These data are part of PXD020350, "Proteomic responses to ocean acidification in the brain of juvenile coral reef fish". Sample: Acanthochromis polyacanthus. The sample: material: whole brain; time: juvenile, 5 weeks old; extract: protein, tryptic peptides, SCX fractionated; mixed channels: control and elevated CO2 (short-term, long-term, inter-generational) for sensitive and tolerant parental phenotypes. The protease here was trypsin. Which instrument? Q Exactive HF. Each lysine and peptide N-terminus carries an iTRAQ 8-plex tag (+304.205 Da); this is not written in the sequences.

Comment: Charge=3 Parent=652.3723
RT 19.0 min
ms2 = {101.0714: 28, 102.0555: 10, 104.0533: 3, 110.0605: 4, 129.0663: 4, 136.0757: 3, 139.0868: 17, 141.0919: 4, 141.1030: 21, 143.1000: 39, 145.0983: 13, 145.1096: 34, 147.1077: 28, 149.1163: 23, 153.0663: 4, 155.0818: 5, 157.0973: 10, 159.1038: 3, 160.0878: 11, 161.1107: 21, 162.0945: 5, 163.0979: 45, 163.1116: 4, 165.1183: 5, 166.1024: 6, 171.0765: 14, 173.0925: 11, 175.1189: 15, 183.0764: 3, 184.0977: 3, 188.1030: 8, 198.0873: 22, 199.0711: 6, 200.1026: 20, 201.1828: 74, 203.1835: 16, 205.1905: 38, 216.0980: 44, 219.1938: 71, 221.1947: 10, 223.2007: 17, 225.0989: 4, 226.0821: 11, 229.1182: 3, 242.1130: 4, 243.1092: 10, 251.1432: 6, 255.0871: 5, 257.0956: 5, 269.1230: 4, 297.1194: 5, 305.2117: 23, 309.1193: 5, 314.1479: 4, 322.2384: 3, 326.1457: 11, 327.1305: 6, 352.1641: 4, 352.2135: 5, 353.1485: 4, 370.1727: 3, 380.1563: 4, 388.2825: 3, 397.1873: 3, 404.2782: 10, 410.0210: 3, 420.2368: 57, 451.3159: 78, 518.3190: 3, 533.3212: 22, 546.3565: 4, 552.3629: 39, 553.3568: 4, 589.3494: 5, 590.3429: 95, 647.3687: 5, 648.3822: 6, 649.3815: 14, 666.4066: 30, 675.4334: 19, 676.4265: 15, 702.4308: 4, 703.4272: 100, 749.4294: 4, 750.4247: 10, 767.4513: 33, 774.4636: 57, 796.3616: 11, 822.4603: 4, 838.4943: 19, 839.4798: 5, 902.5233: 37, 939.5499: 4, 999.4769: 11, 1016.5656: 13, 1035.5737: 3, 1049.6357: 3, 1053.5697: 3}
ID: DLGLAQNTATNTK, 0.99
Modifications: only the fixed ones; Calculated monoisotopic mass: 1954.0945 Da; Intensity explained: 43%; Backbone bonds with an ion: 12 of 12; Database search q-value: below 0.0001; Observed mass: 1954.095 Da
Annotated peaks: immonium Q 101.0714; whole tag 305.2117; b1 420.2368; y1 451.3159; b2 533.3212; y2 552.3629; b3 590.3429; y3-17 649.3815; y3 666.4066; a4 675.4334; b4 703.4272; y4-17 750.4247; y4 767.4513; b5 774.4636; y5 838.4943; b6 902.5233; b7 1016.5656; y7-18 1035.5737; y7 1053.5697